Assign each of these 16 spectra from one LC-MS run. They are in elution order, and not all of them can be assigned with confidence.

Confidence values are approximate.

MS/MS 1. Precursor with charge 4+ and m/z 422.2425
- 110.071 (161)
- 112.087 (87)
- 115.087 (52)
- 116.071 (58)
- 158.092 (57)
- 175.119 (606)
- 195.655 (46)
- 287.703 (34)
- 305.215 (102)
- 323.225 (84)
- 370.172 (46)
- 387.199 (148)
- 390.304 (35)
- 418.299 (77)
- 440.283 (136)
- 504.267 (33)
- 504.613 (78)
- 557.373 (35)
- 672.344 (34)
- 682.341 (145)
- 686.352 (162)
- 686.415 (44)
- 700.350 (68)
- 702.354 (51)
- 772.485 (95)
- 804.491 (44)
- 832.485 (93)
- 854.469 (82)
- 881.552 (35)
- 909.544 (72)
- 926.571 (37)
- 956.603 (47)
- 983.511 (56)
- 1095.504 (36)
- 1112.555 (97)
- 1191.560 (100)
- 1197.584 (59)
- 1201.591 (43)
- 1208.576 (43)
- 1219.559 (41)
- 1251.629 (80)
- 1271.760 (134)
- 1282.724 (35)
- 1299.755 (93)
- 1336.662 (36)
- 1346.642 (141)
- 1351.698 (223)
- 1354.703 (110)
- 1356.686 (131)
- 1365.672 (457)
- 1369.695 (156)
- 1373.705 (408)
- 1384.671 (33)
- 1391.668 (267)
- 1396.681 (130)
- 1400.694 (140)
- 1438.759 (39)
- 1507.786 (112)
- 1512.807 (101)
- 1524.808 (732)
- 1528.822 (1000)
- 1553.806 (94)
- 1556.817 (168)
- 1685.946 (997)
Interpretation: unassigned

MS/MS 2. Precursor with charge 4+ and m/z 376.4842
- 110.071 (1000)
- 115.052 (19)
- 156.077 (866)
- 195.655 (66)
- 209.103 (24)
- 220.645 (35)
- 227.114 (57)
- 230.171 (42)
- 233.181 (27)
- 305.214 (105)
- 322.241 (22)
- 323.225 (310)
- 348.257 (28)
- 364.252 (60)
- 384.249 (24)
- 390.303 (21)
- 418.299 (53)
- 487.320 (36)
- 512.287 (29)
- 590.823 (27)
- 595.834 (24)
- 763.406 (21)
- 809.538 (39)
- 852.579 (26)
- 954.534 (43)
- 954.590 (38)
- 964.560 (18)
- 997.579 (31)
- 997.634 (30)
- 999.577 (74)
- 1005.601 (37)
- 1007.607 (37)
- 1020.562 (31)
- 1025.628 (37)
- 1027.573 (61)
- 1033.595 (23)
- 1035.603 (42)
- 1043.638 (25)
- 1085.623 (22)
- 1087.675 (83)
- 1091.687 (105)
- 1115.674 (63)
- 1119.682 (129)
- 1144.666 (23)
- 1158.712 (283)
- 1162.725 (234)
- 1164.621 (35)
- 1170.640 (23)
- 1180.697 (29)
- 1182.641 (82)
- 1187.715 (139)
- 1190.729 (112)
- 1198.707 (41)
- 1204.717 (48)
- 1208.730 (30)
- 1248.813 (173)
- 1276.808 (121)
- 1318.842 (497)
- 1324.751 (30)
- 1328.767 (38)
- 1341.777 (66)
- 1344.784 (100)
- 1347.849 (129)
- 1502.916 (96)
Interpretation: unidentified

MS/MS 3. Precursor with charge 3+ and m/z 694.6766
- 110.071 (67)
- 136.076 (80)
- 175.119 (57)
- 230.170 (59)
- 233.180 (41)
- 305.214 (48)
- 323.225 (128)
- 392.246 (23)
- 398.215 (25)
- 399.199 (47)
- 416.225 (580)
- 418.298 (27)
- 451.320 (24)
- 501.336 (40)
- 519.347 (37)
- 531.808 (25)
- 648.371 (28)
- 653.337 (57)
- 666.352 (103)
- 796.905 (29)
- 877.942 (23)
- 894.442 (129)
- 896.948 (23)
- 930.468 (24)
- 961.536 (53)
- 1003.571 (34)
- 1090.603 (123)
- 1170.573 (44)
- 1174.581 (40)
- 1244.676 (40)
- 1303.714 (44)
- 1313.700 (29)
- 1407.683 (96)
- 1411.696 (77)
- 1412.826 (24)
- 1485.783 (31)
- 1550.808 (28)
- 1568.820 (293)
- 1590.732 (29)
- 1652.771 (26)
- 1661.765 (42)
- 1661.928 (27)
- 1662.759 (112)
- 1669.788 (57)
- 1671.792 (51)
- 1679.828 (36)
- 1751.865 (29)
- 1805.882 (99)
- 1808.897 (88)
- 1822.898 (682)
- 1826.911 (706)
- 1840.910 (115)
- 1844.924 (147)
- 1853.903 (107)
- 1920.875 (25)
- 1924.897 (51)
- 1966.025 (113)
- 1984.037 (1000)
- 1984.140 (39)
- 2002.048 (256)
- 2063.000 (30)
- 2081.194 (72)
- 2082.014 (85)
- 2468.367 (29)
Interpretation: not identified

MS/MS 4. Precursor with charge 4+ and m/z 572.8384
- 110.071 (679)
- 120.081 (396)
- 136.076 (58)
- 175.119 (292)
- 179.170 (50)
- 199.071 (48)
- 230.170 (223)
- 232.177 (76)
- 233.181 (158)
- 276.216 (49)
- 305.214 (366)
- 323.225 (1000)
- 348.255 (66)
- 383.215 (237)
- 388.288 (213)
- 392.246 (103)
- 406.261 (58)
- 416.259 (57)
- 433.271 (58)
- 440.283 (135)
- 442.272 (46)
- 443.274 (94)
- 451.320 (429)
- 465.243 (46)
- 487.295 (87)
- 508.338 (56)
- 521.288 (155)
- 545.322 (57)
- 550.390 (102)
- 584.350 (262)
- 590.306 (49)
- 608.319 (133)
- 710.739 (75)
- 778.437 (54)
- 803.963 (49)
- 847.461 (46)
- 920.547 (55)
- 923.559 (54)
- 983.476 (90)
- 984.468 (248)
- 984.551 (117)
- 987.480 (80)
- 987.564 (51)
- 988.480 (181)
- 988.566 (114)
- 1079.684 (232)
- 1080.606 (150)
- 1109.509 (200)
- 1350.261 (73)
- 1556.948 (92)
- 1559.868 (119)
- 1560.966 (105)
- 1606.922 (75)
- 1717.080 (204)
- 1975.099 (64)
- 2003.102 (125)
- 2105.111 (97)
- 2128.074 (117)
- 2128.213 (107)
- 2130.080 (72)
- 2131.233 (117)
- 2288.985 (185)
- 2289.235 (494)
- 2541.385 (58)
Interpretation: no reliable match

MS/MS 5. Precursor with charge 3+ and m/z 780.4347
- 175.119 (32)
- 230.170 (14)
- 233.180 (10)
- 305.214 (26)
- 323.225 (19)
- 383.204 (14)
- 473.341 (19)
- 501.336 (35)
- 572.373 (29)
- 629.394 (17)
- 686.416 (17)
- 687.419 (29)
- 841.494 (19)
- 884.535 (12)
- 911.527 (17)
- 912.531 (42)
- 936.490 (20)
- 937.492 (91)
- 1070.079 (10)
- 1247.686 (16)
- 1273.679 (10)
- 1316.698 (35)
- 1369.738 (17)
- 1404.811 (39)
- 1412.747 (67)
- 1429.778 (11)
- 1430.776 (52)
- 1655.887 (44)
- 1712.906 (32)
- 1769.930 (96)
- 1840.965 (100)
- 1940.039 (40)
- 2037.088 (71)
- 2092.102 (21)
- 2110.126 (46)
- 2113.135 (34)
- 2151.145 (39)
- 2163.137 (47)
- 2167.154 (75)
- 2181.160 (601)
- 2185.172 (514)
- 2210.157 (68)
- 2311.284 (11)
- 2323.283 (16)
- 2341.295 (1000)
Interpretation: none found

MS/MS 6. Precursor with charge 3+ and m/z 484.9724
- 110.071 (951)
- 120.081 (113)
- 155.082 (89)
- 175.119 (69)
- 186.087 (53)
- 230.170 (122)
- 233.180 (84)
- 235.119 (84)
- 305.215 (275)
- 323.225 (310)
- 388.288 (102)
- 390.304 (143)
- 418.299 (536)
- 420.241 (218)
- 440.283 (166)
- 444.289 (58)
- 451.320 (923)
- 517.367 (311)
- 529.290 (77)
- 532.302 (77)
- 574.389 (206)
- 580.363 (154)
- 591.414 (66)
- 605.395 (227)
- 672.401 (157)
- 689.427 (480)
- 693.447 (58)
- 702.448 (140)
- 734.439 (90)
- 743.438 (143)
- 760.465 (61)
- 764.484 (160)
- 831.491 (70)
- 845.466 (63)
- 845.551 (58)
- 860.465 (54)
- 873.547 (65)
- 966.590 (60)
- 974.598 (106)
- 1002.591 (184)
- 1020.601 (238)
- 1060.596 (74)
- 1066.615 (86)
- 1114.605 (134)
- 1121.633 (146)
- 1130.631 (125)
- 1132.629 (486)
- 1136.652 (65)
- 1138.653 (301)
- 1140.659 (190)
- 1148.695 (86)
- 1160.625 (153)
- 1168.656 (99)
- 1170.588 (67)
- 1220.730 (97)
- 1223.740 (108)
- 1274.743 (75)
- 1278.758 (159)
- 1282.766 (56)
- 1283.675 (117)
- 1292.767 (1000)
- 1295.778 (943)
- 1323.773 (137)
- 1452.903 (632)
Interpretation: [TMTpro]-RLADLEK[TMTpro] (fairly confident)
Modified residues: a TMTpro tag on the N-terminus and a TMTpro tag on K7
Formula: C52[13C]14H115N13[15N]4O18
Calculated mass: 1451.8957 Da
From protein: tRNA (guanine(27)-N(2))-dimethyltransferase (Trmt1l, Q496Z9)
Explained peaks:
451.32: y1 +K[TMTpro]
580.36: y2 +E
693.45: y3 +L
323.23: b3^2+ +[TMTpro]-RLA
760.47: b4 +D
873.55: b5 +L
1002.59: b6 +E
743.44: b4-NH3
845.55: a5
974.60: a6
1452.90: precursor
305.22: whole tag

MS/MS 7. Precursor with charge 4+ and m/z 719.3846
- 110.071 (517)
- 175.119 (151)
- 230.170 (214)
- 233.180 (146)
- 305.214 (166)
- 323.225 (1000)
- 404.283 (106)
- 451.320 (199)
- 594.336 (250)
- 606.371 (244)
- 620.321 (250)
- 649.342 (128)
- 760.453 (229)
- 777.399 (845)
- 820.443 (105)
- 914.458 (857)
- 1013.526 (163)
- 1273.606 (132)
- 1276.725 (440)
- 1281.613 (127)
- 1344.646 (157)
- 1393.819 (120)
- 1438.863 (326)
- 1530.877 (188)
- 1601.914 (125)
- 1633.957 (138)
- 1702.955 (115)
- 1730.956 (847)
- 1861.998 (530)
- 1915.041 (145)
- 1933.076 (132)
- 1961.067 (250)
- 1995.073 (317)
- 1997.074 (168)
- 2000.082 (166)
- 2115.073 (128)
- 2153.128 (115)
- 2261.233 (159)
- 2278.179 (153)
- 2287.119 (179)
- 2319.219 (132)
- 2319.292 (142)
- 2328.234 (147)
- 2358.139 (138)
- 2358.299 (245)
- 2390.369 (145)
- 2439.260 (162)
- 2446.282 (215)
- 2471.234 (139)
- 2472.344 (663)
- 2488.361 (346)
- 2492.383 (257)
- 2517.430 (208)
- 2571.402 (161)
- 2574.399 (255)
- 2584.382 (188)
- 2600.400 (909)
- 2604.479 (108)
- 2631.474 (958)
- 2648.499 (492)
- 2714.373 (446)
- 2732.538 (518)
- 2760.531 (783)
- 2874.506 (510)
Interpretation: no peptide assigned

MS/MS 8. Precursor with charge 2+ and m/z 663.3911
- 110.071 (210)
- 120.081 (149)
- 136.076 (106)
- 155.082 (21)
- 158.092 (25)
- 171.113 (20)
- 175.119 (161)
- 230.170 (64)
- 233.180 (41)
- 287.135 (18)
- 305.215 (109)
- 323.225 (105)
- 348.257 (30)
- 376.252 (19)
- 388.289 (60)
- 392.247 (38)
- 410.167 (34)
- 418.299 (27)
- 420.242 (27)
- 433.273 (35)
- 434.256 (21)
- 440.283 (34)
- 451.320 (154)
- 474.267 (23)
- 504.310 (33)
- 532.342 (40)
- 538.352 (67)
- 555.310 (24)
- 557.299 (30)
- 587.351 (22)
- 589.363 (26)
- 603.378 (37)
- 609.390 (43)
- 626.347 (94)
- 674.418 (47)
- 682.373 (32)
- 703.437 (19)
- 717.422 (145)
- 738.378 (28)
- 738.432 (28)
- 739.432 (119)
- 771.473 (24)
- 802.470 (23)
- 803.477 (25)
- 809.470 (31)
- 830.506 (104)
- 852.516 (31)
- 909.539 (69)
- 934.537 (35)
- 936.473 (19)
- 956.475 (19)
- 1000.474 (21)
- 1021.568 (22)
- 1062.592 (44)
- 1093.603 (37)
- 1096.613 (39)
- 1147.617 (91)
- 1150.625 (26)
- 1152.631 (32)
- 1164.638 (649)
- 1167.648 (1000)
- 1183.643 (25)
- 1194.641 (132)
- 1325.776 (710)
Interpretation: [TMTpro]-TVYALGLER (leaning)
Explained peaks:
175.12: y1 +R
474.27: y4 +GLE
587.35: y5 +L
739.43: b4
852.52: b5 +L
909.54: b6 +G
158.09: y1-NH3
287.14: y2-NH3
1325.78: precursor
136.08: immonium Y
305.22: whole tag

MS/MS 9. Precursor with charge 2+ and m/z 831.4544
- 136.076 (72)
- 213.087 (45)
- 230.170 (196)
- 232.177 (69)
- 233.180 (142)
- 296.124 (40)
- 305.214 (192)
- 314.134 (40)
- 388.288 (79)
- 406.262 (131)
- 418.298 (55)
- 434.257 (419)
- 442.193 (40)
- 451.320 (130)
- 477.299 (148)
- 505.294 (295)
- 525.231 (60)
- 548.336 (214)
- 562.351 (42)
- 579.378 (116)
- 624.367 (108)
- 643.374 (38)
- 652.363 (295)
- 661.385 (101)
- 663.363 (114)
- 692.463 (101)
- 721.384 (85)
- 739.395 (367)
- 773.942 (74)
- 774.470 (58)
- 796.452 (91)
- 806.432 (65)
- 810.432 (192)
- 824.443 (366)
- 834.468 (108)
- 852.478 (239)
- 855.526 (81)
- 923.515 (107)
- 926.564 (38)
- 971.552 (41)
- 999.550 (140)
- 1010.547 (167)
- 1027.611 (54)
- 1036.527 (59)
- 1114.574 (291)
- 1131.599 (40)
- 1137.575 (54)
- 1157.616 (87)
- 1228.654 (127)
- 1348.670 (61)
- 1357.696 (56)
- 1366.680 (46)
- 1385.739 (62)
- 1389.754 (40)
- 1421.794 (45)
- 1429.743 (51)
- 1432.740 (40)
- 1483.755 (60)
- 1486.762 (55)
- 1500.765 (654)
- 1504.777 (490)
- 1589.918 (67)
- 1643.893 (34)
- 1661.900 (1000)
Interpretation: no reliable match

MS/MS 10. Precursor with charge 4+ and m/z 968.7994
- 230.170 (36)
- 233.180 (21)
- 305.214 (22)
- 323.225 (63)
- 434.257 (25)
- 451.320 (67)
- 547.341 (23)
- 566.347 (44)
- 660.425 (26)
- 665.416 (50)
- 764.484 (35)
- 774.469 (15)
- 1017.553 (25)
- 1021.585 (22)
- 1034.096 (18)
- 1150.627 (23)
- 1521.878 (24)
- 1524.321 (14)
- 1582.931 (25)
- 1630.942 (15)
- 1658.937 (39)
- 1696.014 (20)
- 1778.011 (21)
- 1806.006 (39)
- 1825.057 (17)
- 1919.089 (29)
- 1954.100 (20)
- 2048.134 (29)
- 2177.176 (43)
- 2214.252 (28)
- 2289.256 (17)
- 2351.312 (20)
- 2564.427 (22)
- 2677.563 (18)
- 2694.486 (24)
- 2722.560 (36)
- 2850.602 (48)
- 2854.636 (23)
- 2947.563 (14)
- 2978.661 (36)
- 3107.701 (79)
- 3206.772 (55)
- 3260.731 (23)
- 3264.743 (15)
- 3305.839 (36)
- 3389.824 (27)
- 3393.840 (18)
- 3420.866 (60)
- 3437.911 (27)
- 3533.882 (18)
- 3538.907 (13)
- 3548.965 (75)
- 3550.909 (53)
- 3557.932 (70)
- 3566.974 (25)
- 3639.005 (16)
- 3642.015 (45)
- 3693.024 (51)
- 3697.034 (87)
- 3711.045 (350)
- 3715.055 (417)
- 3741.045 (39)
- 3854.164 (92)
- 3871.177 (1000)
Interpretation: unidentified

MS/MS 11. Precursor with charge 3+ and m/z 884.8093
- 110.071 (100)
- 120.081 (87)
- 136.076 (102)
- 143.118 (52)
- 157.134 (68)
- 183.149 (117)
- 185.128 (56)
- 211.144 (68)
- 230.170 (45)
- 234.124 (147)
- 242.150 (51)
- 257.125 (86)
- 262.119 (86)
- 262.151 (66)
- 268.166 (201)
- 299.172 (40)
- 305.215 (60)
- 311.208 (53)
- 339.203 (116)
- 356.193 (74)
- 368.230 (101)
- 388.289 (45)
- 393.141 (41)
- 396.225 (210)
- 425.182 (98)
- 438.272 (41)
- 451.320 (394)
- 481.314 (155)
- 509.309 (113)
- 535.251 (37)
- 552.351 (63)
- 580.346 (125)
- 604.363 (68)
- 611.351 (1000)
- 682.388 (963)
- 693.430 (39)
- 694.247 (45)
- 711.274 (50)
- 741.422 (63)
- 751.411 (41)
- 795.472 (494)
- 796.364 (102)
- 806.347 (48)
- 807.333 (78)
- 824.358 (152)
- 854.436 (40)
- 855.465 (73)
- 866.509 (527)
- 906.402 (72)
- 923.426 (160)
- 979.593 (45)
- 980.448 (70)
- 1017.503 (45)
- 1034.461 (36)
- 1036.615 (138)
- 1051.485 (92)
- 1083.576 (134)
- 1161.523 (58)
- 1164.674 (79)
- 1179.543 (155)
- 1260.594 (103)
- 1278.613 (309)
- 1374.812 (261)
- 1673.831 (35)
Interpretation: unidentified

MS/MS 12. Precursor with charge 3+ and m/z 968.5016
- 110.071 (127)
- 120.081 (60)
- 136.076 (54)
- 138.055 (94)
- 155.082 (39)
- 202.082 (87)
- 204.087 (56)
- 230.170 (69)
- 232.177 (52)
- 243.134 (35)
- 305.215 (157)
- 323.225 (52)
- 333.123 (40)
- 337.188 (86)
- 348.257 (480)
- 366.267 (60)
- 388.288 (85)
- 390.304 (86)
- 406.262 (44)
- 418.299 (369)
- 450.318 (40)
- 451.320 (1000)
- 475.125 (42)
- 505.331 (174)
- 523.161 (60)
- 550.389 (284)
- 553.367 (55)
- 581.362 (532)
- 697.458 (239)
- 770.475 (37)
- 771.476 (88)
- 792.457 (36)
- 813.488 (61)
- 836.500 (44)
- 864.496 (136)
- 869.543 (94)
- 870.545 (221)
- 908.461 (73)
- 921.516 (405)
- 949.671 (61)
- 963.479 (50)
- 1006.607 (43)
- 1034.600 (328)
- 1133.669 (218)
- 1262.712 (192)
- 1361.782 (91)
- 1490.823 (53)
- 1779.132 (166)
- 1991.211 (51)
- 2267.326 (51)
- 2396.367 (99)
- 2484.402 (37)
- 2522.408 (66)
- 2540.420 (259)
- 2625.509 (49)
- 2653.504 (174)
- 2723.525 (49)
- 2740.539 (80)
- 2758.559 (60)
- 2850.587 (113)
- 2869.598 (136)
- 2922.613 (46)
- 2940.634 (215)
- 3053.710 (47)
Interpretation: no peptide assigned

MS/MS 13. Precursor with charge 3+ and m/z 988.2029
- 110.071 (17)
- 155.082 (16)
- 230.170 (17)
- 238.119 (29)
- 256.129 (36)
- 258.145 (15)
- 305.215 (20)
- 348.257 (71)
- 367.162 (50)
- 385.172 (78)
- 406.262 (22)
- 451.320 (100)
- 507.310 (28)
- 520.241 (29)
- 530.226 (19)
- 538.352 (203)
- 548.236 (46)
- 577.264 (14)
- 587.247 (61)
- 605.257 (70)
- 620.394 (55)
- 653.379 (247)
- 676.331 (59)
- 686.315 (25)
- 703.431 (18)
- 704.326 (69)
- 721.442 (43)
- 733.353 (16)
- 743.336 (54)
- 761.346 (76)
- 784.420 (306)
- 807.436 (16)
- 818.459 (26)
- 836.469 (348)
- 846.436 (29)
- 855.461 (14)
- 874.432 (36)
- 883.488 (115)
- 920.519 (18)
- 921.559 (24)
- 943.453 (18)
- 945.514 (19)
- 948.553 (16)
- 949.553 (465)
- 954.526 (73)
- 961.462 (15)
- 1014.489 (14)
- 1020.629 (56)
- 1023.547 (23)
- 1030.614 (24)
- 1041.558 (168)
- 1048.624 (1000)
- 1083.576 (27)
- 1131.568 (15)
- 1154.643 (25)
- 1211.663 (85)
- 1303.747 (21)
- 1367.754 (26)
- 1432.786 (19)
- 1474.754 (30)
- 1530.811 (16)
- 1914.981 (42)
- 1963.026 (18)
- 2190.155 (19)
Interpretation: none found

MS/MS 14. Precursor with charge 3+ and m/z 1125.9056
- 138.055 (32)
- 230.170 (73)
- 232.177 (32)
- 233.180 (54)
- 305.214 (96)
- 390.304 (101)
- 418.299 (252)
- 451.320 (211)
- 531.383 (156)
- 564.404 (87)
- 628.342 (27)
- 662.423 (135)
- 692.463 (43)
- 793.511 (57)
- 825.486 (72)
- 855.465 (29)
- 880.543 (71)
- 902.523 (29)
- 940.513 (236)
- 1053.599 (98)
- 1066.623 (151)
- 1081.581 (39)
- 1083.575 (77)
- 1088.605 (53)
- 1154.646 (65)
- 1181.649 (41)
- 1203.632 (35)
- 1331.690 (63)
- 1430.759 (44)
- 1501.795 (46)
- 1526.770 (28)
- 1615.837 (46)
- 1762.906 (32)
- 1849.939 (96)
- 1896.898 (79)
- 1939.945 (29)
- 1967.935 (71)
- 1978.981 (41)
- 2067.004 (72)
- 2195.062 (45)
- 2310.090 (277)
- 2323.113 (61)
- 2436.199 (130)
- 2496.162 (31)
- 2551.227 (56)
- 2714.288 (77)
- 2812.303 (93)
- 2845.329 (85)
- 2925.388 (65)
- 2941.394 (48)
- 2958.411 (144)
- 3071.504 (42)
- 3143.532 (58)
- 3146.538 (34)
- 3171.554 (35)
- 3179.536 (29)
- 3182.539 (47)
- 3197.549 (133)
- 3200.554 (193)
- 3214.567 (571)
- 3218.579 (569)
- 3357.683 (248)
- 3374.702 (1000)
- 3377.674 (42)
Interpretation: no peptide assigned

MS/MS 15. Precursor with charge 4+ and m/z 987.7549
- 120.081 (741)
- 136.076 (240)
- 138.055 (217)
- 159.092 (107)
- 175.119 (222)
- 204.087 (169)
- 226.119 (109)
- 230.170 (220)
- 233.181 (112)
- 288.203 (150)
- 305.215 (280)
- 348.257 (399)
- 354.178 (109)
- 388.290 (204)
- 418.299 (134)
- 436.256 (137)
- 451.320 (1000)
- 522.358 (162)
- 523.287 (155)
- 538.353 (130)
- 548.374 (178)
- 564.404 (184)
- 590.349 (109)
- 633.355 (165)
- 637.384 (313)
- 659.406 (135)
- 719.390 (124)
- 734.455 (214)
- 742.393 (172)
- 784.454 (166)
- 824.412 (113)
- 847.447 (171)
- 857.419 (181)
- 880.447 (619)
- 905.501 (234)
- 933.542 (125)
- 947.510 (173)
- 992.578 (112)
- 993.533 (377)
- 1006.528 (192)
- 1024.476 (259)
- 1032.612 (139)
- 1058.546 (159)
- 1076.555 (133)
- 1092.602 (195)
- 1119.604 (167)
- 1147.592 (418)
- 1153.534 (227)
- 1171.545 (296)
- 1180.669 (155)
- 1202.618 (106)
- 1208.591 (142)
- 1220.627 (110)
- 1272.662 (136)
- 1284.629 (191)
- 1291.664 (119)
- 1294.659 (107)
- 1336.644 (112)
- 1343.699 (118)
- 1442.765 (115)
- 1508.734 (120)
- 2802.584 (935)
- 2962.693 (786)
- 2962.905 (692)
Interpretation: [TMTpro]-GVEEQTQAFFEGFNEILPQQYLQYFDAK[TMTpro] (fairly confident)
Modified residues: a TMTpro tag on the N-terminus and a TMTpro tag on K28
Formula: C171[13C]14H269N37[15N]4O54
Calculated mass: 3946.9915 Da
From protein: E3 ubiquitin-protein ligase (Itch, A0A0G2K9T1)
Explained peaks:
451.32: y1 +K[TMTpro]
522.36: y2 +A
637.38: y3 +D
784.45: y4 +F
947.51: y5 +Y
590.35: b3 +[TMTpro]-GVE
719.39: b4 +E
847.45: b5 +Q
1076.56: b7 +TQ
1147.59: b8 +A
1294.66: b9 +F
1058.55: b7-H2O
1119.60: a8
354.18: internal PQQ
120.08: immonium F
136.08: immonium Y
305.22: whole tag

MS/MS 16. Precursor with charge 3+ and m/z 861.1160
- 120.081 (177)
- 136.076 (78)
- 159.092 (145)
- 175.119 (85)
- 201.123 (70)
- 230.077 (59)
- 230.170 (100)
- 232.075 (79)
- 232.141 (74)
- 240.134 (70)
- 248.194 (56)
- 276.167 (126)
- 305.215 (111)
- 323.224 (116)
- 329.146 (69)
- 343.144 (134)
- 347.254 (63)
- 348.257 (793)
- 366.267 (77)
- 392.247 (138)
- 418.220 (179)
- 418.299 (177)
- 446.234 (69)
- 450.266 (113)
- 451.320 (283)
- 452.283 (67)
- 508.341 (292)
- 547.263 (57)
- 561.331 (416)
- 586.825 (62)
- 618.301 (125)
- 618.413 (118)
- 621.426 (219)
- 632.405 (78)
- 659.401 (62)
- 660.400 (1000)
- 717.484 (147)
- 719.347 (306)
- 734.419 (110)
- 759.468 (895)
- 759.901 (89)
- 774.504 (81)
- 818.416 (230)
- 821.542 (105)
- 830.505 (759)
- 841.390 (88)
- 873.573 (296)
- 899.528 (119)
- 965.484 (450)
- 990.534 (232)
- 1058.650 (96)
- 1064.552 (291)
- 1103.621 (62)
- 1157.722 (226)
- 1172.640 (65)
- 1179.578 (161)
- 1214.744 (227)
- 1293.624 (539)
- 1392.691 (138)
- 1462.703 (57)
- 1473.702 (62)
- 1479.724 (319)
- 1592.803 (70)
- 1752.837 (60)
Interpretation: no peptide assigned

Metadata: The material is from Rattus norvegicus. Sample conditions: material: hippocampus; time: aged (70 weeks old at start); tmt mix: ethanol gavage and water gavage rats; fraction: 6. Digestion of the proteins employed trypsin. The mass spectrometer was Q Exactive HF.